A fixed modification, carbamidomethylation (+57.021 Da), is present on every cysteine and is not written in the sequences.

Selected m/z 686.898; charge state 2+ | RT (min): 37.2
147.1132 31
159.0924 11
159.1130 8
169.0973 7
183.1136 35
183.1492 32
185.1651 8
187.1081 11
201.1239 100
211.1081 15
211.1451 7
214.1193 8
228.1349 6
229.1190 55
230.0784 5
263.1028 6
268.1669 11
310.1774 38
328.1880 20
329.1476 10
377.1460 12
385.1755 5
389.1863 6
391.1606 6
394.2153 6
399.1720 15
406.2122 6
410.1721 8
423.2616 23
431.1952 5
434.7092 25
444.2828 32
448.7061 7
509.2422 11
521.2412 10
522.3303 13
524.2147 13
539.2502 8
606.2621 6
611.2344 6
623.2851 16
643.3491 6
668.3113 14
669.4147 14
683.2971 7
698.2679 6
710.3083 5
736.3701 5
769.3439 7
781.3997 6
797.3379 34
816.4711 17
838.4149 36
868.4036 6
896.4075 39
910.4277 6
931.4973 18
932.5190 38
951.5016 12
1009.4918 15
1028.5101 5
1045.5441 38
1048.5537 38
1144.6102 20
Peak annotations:
147.1132: y1
201.1239: a2
211.1081: b2-H2O
228.1349: IGG internal
229.1190: b2
310.1774: b3-H2O
328.1880: b3
423.2616: b4-H2O
444.2828: y4
932.5190: y10
Call: IDVIGGGGFIPSIK (0.90)
Calculated mass: 1371.7762 Da
Explained intensity: 34%
Cleavages seen: 5 of 13
Likely also present: VSCAQHNVLPIGLFDQMK, 3+, precursor 686.35. Ions: b2 187.1081, y3 406.2122, y4 521.2412, y5 668.3113, b6 683.2971, b7 797.3379, y7 838.4149, b8 896.4075, y8 951.5016, b9 1009.4918, y9 1048.5537

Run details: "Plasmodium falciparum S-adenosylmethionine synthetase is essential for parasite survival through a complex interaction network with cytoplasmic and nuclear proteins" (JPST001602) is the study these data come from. Experimental condition: organism: Plasmodium falciparum; strain: NF54; extract: streptavidin pull-down of biotinylated proteins; method: nanoLC-MS/MS Orbitrap Exploris 480 DDA positive mode. Digestion enzyme: trypsin. The peptide ions were fragmented by HCD.